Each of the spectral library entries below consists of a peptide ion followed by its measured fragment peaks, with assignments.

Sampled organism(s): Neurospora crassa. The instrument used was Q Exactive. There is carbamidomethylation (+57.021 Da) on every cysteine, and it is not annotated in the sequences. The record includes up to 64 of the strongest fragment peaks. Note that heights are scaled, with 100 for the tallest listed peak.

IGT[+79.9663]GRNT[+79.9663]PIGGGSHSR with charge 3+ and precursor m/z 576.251
102.056 10
110.072 28 imm(H)
112.051 30
112.087 21 imm(R-NH3)
115.087 11
129.102 29
136.062 79
141.103 10
143.118 10 a2
152.057 95
157.109 11 y1-H2O
167.082 23
171.113 27 b2
175.119 77 y1
183.150 29
186.089 10
254.162 33
255.110 26
264.134 34
272.172 20
302.714 15
309.155 9
312.049 20
323.182 10
324.666 10
326.184 9
329.159 10 y7++
332.681 19
367.210 17
381.209 19
381.668 9 b7-H3PO4++
416.199 11
423.747 12
430.245 23
472.746 33
504.270 10
505.255 11
505.920 10
510.277 12
511.260 45
517.264 31
526.789 10
527.286 20
527.787 42
543.269 10 y5
551.268 18
588.275 27
600.284 19 y6
637.343 29
639.313 13
640.302 15
657.306 100 y7
664.351 22
678.833 16
679.328 17
680.844 12
688.339 16
700.851 10
701.345 29
709.355 34
762.334 10 b7-H3PO4
770.391 11 y8
867.441 29 y9
888.460 13
Chance of being right: 0.99

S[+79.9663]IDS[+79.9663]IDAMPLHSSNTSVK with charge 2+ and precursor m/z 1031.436
101.071 20
102.056 15
110.072 33 imm(H)
112.051 15
120.081 33
129.103 92 y1-H2O
130.087 25 y1-NH3
136.064 23
136.076 22
141.102 30
147.113 46 y1
152.057 20
155.118 30
167.082 16
169.097 31
175.119 54
183.113 25 b2-H3PO4
199.072 16
199.108 29
200.139 22
201.124 20
216.098 22
226.120 23
226.156 15
227.102 25
230.114 20
240.135 17
244.166 21
246.182 16 y2
262.151 25
270.145 28
280.130 22
298.140 60 b3-H3PO4
329.191 16
333.213 18 y3
342.130 24
367.162 71
369.177 20
396.117 17 b3
399.212 20
413.169 22
452.252 29
465.140 27 b4-H3PO4
480.246 26
484.207 18
512.296 16
538.252 20
561.807 16
578.231 15
590.318 18
595.269 27
635.339 16 y6
666.311 48
722.369 42 y7
734.369 99
807.398 14
849.399 17
859.430 30 y8
933.462 26
954.508 14 y9-H2O
1069.566 100 y10
1075.496 31
1122.609 24
1386.684 17
Chance of being right: 0.99